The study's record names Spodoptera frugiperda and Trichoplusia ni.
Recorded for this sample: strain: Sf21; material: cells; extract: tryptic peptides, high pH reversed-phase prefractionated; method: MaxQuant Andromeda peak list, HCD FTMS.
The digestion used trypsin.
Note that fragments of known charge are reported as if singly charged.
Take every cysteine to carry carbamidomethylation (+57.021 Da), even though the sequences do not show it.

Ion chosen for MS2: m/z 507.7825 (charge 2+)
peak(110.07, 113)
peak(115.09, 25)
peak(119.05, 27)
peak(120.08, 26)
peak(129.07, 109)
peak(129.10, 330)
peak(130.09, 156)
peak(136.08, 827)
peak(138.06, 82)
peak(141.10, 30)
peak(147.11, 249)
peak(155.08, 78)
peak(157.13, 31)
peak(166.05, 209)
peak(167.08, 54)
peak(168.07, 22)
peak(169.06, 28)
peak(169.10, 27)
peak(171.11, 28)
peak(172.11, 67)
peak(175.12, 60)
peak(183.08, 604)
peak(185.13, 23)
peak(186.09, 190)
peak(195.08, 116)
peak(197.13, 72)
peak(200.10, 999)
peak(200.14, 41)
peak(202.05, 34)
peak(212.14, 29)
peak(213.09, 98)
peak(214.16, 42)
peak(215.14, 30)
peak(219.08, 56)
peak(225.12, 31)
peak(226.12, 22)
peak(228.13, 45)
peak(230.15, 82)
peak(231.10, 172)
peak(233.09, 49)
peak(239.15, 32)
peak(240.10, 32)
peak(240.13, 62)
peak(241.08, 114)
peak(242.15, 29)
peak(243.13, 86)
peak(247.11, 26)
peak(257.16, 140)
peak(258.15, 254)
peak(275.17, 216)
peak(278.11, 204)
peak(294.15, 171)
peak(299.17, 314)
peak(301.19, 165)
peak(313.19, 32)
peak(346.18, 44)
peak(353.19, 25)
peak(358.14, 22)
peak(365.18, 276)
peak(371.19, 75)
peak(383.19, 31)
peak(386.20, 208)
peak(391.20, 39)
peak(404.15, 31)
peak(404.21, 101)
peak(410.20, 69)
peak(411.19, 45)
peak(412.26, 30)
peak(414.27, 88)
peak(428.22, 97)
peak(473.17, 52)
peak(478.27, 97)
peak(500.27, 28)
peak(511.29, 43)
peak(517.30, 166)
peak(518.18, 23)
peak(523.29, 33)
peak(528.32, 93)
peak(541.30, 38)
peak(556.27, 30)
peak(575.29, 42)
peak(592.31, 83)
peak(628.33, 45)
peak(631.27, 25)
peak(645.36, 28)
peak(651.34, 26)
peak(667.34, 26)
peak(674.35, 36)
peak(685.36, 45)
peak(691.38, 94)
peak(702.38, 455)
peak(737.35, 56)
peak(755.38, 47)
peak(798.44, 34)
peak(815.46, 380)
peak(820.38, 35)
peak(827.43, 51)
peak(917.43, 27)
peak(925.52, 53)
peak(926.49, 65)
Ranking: {"AQIGQLEQK": 0.99}
Theoretical neutral mass: 1013.5506 Da
Precursor error: -0.1 ppm
Intensity explained: 49%
Backbone bonds with an ion: 7 of 8
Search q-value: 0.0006
Species: Spodoptera frugiperda
Observed mass: 1013.550 Da
Labelled peaks: 147.11 is y1 +K, 275.17 is y2 +Q, 404.21 is y3 +E, 517.30 is y4 +L, 645.36 is y5 +Q, 702.38 is y6 +G, 815.46 is y7 +I, 200.10 is b2 +AQ, 313.19 is b3 +I, 129.10 is y1-H2O, 130.09 is y1-NH3, 257.16 is y2-H2O, 258.15 is y2-NH3, 386.20 is y3-H2O, 500.27 is y4-NH3, 628.33 is y5-NH3, 685.36 is y6-NH3, 798.44 is y7-NH3, 925.52 is y8-H2O, 926.49 is y8-NH3, 183.08 is b2-NH3, 353.19 is b4-NH3, 172.11 is a2, 299.17 is int. QIG, 371.19 is int. QLE, 412.26 is int. IGQL, 428.22 is int. GQLE